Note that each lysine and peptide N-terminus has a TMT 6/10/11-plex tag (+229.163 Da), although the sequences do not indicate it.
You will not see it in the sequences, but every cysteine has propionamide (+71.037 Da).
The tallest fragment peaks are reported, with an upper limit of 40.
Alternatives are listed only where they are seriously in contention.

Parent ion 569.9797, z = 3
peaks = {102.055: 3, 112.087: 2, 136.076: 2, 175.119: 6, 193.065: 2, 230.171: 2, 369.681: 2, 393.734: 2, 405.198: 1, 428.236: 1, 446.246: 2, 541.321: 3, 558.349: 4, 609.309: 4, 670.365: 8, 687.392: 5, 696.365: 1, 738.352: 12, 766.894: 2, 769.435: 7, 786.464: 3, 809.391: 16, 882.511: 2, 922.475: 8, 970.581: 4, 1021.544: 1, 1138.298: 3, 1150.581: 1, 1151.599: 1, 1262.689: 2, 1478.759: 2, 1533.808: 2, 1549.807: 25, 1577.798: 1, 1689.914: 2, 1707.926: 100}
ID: SQ[Deamidated]YEALVEINRR
Confidence: 0.99
Lower-ranked matches: none in contention
Modified residues: deamidation on Q2
Formula: C71[13C]4H123N20[15N]O24
Theoretical neutral mass: 1706.9154 Da
Mass error: +1.1 ppm
Cleavages seen: 9 of 11
Measured neutral mass: 1706.917 Da
Annotation: immonium E (102.055); immonium R-NH3 (112.087); immonium Y (136.076); y1 (175.119); whole tag (230.171); y6 2+ (393.734); b2-H2O (428.236); b2 (446.246); y4-NH3 (541.321); y4 (558.349); b3 (609.309); y5-NH3 (670.365); y5 (687.392); y11 2+ (696.365); b4 (738.352); y6-NH3 (769.435); y6 (786.464); b5 (809.391); y7-NH3 (882.511); b6 (922.475); y8 (970.581); b7 (1021.544); b8 (1150.581); y10 (1262.689); b11 (1533.808); p (1707.926)

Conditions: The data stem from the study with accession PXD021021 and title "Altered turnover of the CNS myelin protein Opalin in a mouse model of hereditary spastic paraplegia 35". Sample source (organism): Mus musculus. The study asks how loss of fatty acid 2-hydroxylase (FA2H), the cause of spastic paraplegia 35, changes the protein make-up of central nervous system myelin. Brain myelin from wild-type and FA2H knockout mice aged 6, 13 and 17 months was compared by TMT-labelled quantitative proteomics. Experimental condition: material: brain myelin; mixed conditions: wild type and FA2H knockout at 6, 13 and 17 months. Cleavage enzyme: trypsin. What were the spectra measured on? LTQ Orbitrap Velos. Note that fragments of known charge are reported as if singly charged.